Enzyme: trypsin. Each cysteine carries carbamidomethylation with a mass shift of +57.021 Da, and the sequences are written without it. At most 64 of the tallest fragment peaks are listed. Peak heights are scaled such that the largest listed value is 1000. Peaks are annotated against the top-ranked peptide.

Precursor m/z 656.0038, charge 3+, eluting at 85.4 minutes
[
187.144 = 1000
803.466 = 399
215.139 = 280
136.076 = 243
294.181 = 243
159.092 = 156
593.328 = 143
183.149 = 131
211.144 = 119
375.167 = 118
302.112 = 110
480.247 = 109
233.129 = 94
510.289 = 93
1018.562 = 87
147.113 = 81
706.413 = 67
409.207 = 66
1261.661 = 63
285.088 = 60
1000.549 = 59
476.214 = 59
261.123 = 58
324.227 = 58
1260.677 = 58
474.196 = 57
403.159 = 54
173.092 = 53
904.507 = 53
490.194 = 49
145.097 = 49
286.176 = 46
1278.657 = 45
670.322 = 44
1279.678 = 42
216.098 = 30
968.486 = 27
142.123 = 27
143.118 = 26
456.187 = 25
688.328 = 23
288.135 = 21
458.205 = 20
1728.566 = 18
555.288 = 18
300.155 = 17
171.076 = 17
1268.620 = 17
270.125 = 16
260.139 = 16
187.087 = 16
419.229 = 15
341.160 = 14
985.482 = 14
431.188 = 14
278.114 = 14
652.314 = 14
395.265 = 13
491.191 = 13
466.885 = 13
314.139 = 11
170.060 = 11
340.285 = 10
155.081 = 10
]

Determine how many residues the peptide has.
The peptide is 17 residues long.

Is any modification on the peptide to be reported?
No, none.

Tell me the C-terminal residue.
K (lysine).

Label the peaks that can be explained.
147.113 is y1 | 294.181 is y2 | 409.207 is y3 | 480.247 is y4 | 593.328 is y5 | 706.413 is y6 | 803.466 is y7 | 904.507 is y8 | 1018.562 is y9 | 215.139 is b2 | 286.176 is b3 | 688.328 is b6 | 1000.549 is y9-18 | 555.288 is b5-18 | 670.322 is b6-18 | 187.144 is a2 | 145.097 is internal-AT-28 | 155.081 is internal-AT-18 | 173.092 is internal-AT | 183.149 is internal-PI-28 | 211.144 is internal-PI | 216.098 is internal-NT | 233.129 is internal-PY-28 | 260.139 is internal-TW-28 | 261.123 is internal-PY | 270.125 is internal-TW-18 | 278.114 is internal-YN | 288.135 is internal-TW | 300.155 is internal-IAD | 302.112 is internal-WD | 324.227 is internal-PII | 375.167 is internal-PYN | 395.265 is internal-PIIA | 403.159 is internal-TWD | 474.196 is internal-ATWD | 476.214 is internal-PYNT | 490.194 is internal-DPYN | 510.289 is internal-PIIAD | 136.076 is imm(Y) | 159.092 is imm(W)

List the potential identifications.
TIATWDPYNTPIIADFK 0.99

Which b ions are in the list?
b2, b3 and b6.

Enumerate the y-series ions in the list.
y1, y2, y3, y4, y5, y6, y7, y8 and y9.

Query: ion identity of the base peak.
At m/z 187.144 the ion is a2, which denotes the first 2 residues (TI), charge 1+, minus CO.

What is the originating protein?
Bifunctional DNA-directed RNA polymerase subunit beta-beta' (rpoBC, O25806, Helicobacter pylori), residues 2539 to 2555.